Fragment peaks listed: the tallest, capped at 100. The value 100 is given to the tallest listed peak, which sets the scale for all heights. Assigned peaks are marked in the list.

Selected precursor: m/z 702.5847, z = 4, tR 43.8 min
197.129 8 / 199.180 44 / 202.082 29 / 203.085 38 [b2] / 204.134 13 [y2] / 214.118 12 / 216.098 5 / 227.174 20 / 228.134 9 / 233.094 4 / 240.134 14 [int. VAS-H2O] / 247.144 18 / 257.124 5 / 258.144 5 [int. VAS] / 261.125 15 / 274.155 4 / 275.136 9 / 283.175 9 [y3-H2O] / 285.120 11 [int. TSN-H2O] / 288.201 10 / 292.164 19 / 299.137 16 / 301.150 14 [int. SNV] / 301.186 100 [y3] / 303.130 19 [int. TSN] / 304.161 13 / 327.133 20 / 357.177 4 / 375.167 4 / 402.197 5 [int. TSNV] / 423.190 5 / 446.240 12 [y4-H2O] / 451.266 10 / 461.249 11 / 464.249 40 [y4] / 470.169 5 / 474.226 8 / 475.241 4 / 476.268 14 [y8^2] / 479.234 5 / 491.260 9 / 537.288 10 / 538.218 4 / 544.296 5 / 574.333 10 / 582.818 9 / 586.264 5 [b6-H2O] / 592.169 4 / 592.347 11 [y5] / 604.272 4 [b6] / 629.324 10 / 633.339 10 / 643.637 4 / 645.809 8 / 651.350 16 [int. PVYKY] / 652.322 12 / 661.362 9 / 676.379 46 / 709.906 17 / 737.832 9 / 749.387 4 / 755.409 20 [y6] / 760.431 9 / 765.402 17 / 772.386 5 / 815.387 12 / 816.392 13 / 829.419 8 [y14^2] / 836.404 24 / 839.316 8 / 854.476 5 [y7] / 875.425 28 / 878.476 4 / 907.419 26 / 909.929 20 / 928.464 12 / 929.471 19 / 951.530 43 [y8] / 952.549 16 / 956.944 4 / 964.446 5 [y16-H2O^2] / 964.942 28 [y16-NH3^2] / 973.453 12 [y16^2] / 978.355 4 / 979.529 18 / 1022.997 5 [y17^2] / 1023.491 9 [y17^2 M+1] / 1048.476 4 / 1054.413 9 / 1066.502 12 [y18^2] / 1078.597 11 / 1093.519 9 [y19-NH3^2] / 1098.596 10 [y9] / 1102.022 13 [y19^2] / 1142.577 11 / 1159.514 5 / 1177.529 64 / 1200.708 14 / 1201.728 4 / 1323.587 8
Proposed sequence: AMTSNVASVQC(cam)DNSDKFPVYKYPGK selected as M+1
Confidence in the match: fairly confident, 90%
Modified residues: carbamidomethylation on C11
Elemental formula: C122H188N32O40S2
Calculated mass: 2805.3102 Da
Share of listed intensity explained: 37%
From protein: Platelet glycoprotein Ib alpha chain (GP1BA, P07359)
Residues: 254-278
Measured neutral mass: 2806.310 Da (M+1 peak)

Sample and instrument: Taxonomy: Homo sapiens. The sample: clinical group: rheumatoid arthritis; material: CD14+ monocytes; treatment: tocilizumab; time: 4 months; method: LC-MS/MS Q Exactive. Protease: trypsin. Dissociation method: HCD.